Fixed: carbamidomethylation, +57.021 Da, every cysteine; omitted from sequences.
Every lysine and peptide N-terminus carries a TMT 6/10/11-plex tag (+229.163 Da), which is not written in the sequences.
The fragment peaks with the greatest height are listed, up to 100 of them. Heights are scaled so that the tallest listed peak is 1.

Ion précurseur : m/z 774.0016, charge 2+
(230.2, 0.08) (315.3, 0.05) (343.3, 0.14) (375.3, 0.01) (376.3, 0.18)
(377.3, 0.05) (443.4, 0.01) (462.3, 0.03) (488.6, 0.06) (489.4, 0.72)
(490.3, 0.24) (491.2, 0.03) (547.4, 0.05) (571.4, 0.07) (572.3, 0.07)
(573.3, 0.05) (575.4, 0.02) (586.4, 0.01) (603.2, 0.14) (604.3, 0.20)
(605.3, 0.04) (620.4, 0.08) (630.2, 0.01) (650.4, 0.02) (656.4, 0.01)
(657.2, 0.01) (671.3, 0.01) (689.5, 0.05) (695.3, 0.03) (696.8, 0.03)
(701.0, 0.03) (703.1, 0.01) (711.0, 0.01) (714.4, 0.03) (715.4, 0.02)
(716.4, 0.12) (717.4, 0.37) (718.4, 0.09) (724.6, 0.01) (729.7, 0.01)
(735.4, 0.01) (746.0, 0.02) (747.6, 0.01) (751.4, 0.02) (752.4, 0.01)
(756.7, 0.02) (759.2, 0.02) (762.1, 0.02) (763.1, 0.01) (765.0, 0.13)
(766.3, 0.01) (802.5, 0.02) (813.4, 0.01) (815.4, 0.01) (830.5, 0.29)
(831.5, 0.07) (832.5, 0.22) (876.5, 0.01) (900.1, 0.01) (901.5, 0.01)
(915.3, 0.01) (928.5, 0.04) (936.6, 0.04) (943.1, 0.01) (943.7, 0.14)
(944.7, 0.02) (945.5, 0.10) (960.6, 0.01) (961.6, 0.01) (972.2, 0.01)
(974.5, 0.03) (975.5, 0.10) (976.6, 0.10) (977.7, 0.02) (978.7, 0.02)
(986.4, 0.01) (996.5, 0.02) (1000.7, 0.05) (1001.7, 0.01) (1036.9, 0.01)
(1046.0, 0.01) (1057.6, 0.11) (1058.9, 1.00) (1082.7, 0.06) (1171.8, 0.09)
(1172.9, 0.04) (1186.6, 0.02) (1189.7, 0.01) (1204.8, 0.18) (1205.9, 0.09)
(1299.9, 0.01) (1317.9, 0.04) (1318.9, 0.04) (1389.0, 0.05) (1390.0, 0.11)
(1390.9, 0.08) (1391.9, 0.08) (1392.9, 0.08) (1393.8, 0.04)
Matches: {"LFGGLILDIK": "more likely than not, 75%", "IFGGLILDIK": "less likely, 20%"}
Mass alone cannot separate the I and L versions.
Assigned peaks (best match):
315.3  a1
343.3  b1
376.3  y1
377.3  y1 isotope
462.3  a2
489.4  y2
547.4  b3
603.2  y9++
604.3  b4 or y3
689.5  a5
717.4  y4 or b5
765.0  precursor-H2O++
830.5  y5 or b6
943.7  y6 or b7
1000.7  y7
1001.7  y7 isotope
1057.6  y8
1058.9  b8
1171.8  b9
1172.9  b9 isotope
1204.8  y9
1205.9  y9 isotope

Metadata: Sample origin: Homo sapiens. Recorded for this sample: material: cells (streptavidin-enriched proximity-labeled proteins); genotype: doxycycline-inducible AT1R-APEX overexpression; extract: biotin-streptavidin enrichment; method: TMT multiplexed labeling, Orbitrap. Protease for the digest: trypsin. Note that fragmentation was by CID. MS2 resolution: low (0.5 m/z tolerance).